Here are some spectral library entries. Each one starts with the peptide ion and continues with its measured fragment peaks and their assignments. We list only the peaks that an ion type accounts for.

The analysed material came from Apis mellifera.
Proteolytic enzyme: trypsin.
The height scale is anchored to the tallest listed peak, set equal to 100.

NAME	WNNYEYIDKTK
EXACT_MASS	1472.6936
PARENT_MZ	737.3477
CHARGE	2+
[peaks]
136.073 [35] (immonium Y)
147.113 [43] (y1)
159.094 [100] (immonium W)
248.164 [23] (y2)
284.098 [74] (b2-17)
301.141 [16] (b2)
376.250 [44] (y3)
604.375 [29] (y5)
644.319 [49] (y10^2)
690.234 [16] (b5-17)
767.440 [48] (y6)
896.464 [13] (y7)
1173.570 [52] (y9)
Probability correct: 0.90

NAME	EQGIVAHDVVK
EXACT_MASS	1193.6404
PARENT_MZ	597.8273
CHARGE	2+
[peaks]
72.082 [71] (immonium V)
86.098 [87] (immonium L/I)
102.056 [56] (a1)
110.072 [52] (immonium H)
130.089 [25] (y1-17)
147.109 [47] (y1)
240.104 [54] (b2-18)
241.091 [31] (b2-17)
246.179 [32] (y2)
258.108 [18] (b2)
270.179 [12] (int. GIV)
297.118 [81] (b3-18)
298.114 [15] (b3-17)
308.173 [19] (int. VAH)
315.125 [11] (b3)
324.130 [41] (int. AHD)
410.211 [11] (b4-18)
423.196 [100] (int. VAHD)
428.211 [16] (b4)
460.281 [31] (y4)
469.262 [12] (y9^2)
650.351 [13] (y6-18)
668.369 [79] (y6)
767.434 [73] (y7)
832.413 [11] (b8-18)
919.549 [15] (y9-18)
931.457 [38] (b9-18)
937.556 [64] (y9)
Probability correct: 0.99

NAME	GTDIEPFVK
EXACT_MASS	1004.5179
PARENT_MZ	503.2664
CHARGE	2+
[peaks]
70.064 [18] (immonium P)
74.062 [32] (immonium T)
88.039 [28] (immonium D)
120.082 [42] (immonium F)
129.103 [19] (y1-18)
130.088 [8] (y1-17)
131.083 [63] (a2)
141.065 [75] (b2-18)
147.114 [45] (y1)
159.076 [16] (b2)
256.099 [34] (b3-18)
274.106 [8] (b3)
344.197 [24] (int. PFV)
356.157 [7] (int. EPF-18)
358.162 [10] (int. DIE)
374.173 [7] (int. EPF)
393.251 [6] (y3)
455.213 [7] (int. DIEP)
490.301 [100] (y4)
601.332 [48] (y5-18)
619.344 [22] (y5)
732.432 [13] (y6)
847.459 [31] (y7)
Probability correct: 0.99